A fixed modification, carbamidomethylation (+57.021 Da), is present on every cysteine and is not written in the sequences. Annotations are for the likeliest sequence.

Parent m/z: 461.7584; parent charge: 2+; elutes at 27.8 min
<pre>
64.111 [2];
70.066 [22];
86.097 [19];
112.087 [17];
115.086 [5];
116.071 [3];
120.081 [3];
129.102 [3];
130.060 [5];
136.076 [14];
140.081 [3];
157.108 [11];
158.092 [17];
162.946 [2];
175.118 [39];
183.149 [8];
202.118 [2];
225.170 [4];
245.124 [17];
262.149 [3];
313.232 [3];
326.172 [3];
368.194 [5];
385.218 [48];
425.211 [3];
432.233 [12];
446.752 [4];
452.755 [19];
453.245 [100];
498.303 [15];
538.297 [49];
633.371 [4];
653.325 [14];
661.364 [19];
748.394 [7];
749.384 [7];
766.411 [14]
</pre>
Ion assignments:
* 453.245 = parent-NH3²⁺
* 538.297 = y4
* 385.218 = b3
* 175.118 = y1
* 86.097 = immonium L/I
* 452.755 = parent-H2O²⁺
* 661.364 = b5
* 112.087 = immonium R-NH3
* 158.092 = y1-NH3
* 245.124 = y2-NH3
* 498.303 = b4
* 136.076 = immonium Y
* 766.411 = y6
* 653.325 = y5
* 157.108 = y1-H2O
* 748.394 = b6
* 749.384 = y6-NH3
* 368.194 = b3-NH3
* 633.371 = a5
* 262.149 = y2
* 425.211 = y3
Assignment: RLDLYSR (very strong, 99%)
Modified residues: none | Formula: C40H67N13O12 | Monoisotopic mass: 921.5032 Da | Precursor mass error: -1.0 ppm | Cleavages seen: 6 of 6 | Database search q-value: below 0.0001 | From protein: Beta-ureidopropionase (100113520, A0A7M7G525) | Observed mass: 921.502 Da

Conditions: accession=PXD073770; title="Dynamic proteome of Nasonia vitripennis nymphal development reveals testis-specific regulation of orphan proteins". The sample was sourced from Nasonia vitripennis. Proteins were cut into peptides with trypsin. Acquisition instrument: Q Exactive HF.